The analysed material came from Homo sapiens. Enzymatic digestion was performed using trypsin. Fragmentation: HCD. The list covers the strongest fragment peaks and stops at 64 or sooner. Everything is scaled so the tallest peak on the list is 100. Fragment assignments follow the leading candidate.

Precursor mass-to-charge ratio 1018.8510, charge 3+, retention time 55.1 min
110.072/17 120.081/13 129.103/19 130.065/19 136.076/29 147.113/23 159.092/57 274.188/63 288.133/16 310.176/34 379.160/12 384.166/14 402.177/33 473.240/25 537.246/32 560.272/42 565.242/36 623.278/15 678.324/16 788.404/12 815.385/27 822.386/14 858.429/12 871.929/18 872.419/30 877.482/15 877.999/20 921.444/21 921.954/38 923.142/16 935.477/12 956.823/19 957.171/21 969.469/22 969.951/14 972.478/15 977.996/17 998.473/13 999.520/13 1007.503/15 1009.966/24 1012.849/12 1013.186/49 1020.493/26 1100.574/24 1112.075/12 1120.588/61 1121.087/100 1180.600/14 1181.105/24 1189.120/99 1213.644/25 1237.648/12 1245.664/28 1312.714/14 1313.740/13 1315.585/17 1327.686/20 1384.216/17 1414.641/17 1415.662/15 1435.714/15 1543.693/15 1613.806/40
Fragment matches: y1 +K (147.113), y2 +Y (310.176), y3 +Y (473.240), y4 +S (560.272), y7 +NAL (858.429), y8 +N (972.478), y9 +K (1100.574), y10 +L (1213.644), y11 +V (1312.714), y14²⁺ +RWV (877.482), y18²⁺ (1120.588), y19²⁺ +H (1189.120), y20²⁺ +I (1245.664), y22²⁺ +NY (1384.216), y22³⁺ (923.142), y23³⁺ +T (956.823), b2 +WT (288.133), b3 +N (402.177), b4 +Y (565.242), b5 +I (678.324), b6 +H (815.385), b7 +G (872.419), b12²⁺ (822.386), b13²⁺ +V (871.929), b14²⁺ +V (921.444), b15²⁺ +L (977.996), y1-H2O (129.103), y18-NH3²⁺ (1112.075), y19-NH3²⁺ (1180.600), b3-H2O (384.166), b15-NH3²⁺ (969.469), a4 (537.246), precursor-H2O³⁺ (1012.849), precursor-NH3³⁺ (1013.186), int. TNY (379.160), Imm-H (110.072), Imm-Y (136.076), Imm-W (159.092), b14²⁺+i (921.954), y18²⁺+i (1121.087), y19-NH3²⁺+i (1181.105)
Top candidate: WTNYIHGWQDRWVVLKNNALSYYK
Estimated probability: 0.99
Mass error: +0.4 ppm; Share of listed intensity explained: 72%; Protein's organism: Homo sapiens; Observed mass: 3053.531 Da; Residues whose order the peaks leave open: W8-D10, R11-W12, N18-L20